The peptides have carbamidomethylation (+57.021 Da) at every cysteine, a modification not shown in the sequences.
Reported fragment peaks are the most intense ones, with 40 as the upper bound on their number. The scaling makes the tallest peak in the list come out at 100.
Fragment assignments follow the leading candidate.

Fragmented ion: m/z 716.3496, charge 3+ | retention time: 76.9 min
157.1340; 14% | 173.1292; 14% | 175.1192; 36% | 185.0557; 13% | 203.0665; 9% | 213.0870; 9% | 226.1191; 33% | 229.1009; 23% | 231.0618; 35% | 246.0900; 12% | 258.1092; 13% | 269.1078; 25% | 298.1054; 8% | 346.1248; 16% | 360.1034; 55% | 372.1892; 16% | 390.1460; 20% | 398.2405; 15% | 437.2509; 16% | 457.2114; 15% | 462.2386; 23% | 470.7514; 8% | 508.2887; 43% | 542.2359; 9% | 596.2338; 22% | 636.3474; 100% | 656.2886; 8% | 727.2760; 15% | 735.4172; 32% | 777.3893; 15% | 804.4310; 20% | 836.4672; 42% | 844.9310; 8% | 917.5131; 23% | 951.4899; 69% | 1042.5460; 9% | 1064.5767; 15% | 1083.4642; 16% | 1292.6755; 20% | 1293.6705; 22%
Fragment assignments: 175.1192: y(1) +R, 437.2509: y(3) +YV, 508.2887: y(4) +A, 636.3474: y(5) +Q, 735.4172: y(6) +V, 836.4672: y(7) +T, 951.4899: y(8) +D, 1064.5767: y(9) +I, 1292.6755: y(11) +PM, 844.9310: y(14) 2+ +HMK, 231.0618: b(2) +DD, 360.1034: b(3) +E, 596.2338: b(5) +VH, 727.2760: b(6) +M, 1083.4642: b(9) +KPM, 542.2359: b(9) 2+, 656.2886: b(11) 2+ +ID, 203.0665: a(2), 229.1009: int(PM), 269.1078: int(HM), 457.2114: int(PMID), 462.2386: int(VQAY), 1293.6705: y(11) iso1
Peptide candidates:
1) DDEVHMKPMIDTVQAYVR	99%
Elemental formula: C92H147N25O30S2 | Monoisotopic mass: 2146.0187 Da | Precursor mass error: +3.8 ppm | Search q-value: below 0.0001 | From protein: Serine aminopeptidase S33 domain-containing protein (Pden_2959, A1B699) | Location: 194-211 | Organism: Paracoccus denitrificans | Precursor neutral mass: 2146.027 Da

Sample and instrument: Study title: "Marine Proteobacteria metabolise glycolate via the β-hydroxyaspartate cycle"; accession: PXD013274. Taxonomy: Paracoccus denitrificans PD1222. The sample: strain: PD1222; material: cells; time: mid-exponential phase; extract: SDS lysate, tryptic peptides (SP3). Enzyme: trypsin. Data acquired on Q Exactive.